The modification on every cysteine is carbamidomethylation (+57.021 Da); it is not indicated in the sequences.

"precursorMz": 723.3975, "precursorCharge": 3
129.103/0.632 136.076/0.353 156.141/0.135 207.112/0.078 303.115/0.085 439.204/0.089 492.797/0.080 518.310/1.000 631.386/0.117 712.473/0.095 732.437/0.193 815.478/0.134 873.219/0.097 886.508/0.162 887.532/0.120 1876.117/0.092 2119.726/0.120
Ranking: {"DKGLVEKLTAYAM[Oxidation]TIPFVR": "low, 60%"}
Measured neutral mass: 2167.171 Da
Identified fragments: 136.076: immonium Y | 492.797: b9++ | 518.310: y4 | 631.386: y5 | 732.437: y6 | 815.478: y7-CH4SO | 886.508: y8-CH4SO

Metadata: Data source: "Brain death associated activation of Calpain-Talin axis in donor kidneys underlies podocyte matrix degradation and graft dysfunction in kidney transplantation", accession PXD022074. Organism of origin: Homo sapiens. The study asks whether proteolytic degradation of podocyte cytoskeletal proteins in kidneys donated after brain death relates to post-transplant graft dysfunction. Pooled donor kidney biopsies from suboptimal and good outcome groups were separated by SDS-PAGE, and gel lanes were cut into slices for protein topography and migration analysis (PROTOMAP). Each pool was run in two aliquot lanes. Experimental condition: run type: fraction series; material: kidney cortex biopsy, pooled; fraction: gel slice 09. Proteolysis was carried out with trypsin. Spectra were acquired on Q Exactive HF.